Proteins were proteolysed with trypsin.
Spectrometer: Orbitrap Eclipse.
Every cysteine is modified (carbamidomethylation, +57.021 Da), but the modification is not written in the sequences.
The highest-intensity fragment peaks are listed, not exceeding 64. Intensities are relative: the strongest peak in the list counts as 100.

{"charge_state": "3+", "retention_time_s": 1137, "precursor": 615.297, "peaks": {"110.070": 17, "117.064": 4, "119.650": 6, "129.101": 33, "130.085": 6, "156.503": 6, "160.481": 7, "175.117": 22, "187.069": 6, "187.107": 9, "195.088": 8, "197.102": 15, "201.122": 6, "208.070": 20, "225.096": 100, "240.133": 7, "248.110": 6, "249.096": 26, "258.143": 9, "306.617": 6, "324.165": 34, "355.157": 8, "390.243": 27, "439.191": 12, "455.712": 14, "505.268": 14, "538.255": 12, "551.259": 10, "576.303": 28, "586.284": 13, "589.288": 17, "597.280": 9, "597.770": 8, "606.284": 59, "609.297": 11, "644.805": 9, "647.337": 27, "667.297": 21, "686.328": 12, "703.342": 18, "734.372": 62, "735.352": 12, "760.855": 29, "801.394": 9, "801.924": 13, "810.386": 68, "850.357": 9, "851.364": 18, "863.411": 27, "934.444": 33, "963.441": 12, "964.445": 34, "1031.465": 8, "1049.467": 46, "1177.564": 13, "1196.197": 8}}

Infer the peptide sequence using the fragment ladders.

The precursor's neutral mass is 1842.869 Da, given m/z 615.297 and charge 3+.

The y series goes from the C-terminus, and its starting value is water plus a proton (19.018):
y1 175.117: +156.099 = R
y3 390.243: +215.126 = a mass that would fit K + S
y4 505.268: +115.025 = D
y5 576.303: +71.035 = A
y6 647.337: +71.034 = A
y7 734.372: +87.035 = S
y8 863.411: +129.039 = E
y9 934.444: +71.033 = A
y10 1049.467: +115.023 = D
y11 1177.564: +128.097 = K
Step from the final y ion to the whole peptide (MH+): 666.31 = unidentified residues

b series | from N-terminus | start H+ (1.007):
b2 225.096: +224.089 = a mass that would fit H + S
b3 324.165: +99.069 = V
b4 439.191: +115.026 = D
b5 538.255: +99.064 = V
b6 667.297: +129.042 = E

That gives [224.089 Da]VDVEKDAESAAD[215.126 Da]R; these steps do not settle the rest.

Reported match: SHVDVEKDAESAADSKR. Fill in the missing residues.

The gap of 224.089 is SH, calculated 224.091.
The gap of 215.126 is SK, calculated 215.127.
Calculated mass 1842.871 Da; observed 1842.869 Da.

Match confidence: 99%
Ions assigned: y1 = 175.117, y3 = 390.243, y4 = 505.268, y5 = 576.303, y6 = 647.337, y7 = 734.372, y8 = 863.411, y9 = 934.444, y10 = 1049.467, y11 = 1177.564, y11²⁺ = 589.288, y13²⁺ = 703.342, y14²⁺ = 760.855, y15²⁺ = 810.386, y16³⁺ = 586.284, b2 = 225.096, b3 = 324.165, b4 = 439.191, b5 = 538.255, b6 = 667.297, b8²⁺ = 455.712, y10-H2O = 1031.465, y12-H2O²⁺ = 644.805, b9-H2O = 963.441, a2 = 197.102, int(DA) = 187.069, int(EK-H2O) = 240.133, int(EK) = 258.143, Imm-H = 110.070